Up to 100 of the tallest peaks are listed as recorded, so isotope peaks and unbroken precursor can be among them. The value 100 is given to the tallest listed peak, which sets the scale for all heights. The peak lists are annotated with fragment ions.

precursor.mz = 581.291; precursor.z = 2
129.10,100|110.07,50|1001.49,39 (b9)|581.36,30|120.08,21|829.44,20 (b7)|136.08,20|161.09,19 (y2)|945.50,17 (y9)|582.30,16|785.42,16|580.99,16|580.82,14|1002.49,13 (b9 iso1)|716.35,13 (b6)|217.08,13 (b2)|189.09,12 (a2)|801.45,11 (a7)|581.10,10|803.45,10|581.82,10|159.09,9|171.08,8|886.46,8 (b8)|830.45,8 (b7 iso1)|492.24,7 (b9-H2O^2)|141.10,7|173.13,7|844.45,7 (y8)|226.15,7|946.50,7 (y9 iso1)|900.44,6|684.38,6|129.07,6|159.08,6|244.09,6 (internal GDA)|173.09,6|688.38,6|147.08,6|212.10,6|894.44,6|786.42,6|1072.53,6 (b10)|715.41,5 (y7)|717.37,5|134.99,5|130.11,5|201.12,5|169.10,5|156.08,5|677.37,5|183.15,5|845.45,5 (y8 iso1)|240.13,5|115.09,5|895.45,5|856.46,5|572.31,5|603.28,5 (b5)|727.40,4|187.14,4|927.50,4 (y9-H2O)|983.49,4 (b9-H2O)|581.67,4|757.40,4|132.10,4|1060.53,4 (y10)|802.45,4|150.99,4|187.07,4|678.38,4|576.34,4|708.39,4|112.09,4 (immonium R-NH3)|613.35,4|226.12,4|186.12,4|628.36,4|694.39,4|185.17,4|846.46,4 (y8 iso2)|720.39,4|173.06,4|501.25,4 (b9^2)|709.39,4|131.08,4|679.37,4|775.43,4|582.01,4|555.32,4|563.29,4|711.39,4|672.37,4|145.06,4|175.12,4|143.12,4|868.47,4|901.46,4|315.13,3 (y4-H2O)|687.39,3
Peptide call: TDTERLIGDAA
Match confidence: firm, 99%
Molecular formula: C47H80N14O20
Monoisotopic mass: 1160.5673 Da
Explained intensity: 29%
Backbone bonds with an ion: 10 of 10
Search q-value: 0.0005
Order taken from the database: none

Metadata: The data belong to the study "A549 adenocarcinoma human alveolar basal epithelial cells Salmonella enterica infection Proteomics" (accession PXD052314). Organisms in this study: Escherichia coli and Homo sapiens. Experimental condition: strain: A549; material: cells. The workflow contained no protease digestion step. Instrument used: Orbitrap Exploris 480. Fragmentation used: HCD.